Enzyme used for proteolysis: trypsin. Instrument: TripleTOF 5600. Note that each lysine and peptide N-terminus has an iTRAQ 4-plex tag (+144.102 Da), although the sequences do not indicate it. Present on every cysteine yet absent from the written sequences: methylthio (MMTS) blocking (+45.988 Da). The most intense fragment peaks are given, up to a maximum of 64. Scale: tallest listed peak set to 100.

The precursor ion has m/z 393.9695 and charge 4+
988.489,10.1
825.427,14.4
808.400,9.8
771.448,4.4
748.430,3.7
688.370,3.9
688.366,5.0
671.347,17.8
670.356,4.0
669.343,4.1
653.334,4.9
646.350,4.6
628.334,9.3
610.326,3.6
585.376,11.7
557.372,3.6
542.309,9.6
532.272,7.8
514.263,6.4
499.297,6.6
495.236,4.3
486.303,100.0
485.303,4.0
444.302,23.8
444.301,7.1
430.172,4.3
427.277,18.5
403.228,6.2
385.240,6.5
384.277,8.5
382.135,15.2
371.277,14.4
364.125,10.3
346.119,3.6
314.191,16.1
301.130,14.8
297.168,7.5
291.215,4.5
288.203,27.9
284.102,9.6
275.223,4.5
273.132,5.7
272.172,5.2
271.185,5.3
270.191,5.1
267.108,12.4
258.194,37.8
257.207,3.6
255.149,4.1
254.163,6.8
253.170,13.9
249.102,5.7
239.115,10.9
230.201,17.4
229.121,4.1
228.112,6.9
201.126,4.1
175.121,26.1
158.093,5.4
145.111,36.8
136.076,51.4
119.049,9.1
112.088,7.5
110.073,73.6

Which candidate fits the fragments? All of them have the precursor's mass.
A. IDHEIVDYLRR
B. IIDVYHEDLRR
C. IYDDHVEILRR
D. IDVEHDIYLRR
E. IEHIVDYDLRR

B.

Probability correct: 99%
Assigned peaks:
m/z 175.121: y1
m/z 444.302: y3
m/z 688.370: y5
m/z 825.427: y6
m/z 988.489: y7
m/z 258.194: b1
m/z 371.277: b2
m/z 486.303: b3
m/z 585.376: b4
m/z 748.430: b5
m/z 158.093: y1-NH3
m/z 314.191: y2-NH3
m/z 427.277: y3-NH3
m/z 542.309: y4-NH3
m/z 670.356: y5-H2O
m/z 671.347: y5-NH3
m/z 808.400: y6-NH3
m/z 230.201: a1
m/z 557.372: a4
m/z 239.115: internal HE-CO
m/z 267.108: internal HE
m/z 270.191: internal LR
m/z 273.132: internal YH-CO
m/z 301.130: internal YH
m/z 364.125: internal HED-H2O
m/z 382.135: internal HED
m/z 430.172: internal YHE
m/z 514.263: internal EDLR
m/z 110.073: immonium H
m/z 112.088: immonium R-NH3
m/z 136.076: immonium Y